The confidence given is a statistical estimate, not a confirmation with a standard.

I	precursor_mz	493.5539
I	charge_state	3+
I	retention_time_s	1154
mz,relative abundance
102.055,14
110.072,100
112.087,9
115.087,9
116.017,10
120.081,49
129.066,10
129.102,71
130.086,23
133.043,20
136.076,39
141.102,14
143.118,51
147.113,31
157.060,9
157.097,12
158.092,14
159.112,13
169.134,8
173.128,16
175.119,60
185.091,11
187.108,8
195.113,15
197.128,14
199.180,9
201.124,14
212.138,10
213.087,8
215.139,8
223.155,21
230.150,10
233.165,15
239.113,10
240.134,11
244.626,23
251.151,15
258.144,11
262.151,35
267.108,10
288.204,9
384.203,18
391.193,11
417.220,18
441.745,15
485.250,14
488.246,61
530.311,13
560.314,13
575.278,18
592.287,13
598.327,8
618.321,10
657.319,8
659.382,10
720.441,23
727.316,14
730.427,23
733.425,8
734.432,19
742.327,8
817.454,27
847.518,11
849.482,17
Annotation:
m/z 102.055: E immonium
m/z 110.072: H immonium
m/z 112.087: R-NH3 immonium
m/z 120.081: F immonium
m/z 133.043: C(cam) immonium
m/z 158.092: y(1)-NH3
m/z 175.119: y(1)
m/z 244.626: y(4)^2+
m/z 262.151: y(2)
m/z 384.203: b(3)
m/z 391.193: y(3)
m/z 488.246: y(4)
m/z 575.278: y(5)
m/z 657.319: b(5)
Proposed peptide: VFHLC[Carbamidomethyl]C[Carbamidomethyl]SSPESR (99%)
Modifications: carbamidomethylation on C5 and carbamidomethylation on C6; Chemical formula: C61H95N19O20S2; Precursor error: -2.9 ppm; Backbone bonds with an ion: 7 of 11; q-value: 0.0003; From protein: Rho guanine nucleotide exchange factor TIAM1 (TIAM1, Q13009); Protein positions: 1372-1383; Neutral mass: 1477.640 Da; Order not shown by the fragments: V1-H3, L4-C5, C6-S7

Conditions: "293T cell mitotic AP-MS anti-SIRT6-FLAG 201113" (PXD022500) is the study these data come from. The sample was obtained from Homo sapiens. Sample conditions: strain: HEK293T; material: cells; treatment: paclitaxel (mitotic arrest); time: mitosis; medium: DMEM with 10% fetal bovine serum; extract: anti-FLAG immunoprecipitation, in-gel digest. Digestion: trypsin. The spectra come from Q Exactive HF, and fragmentation was by HCD.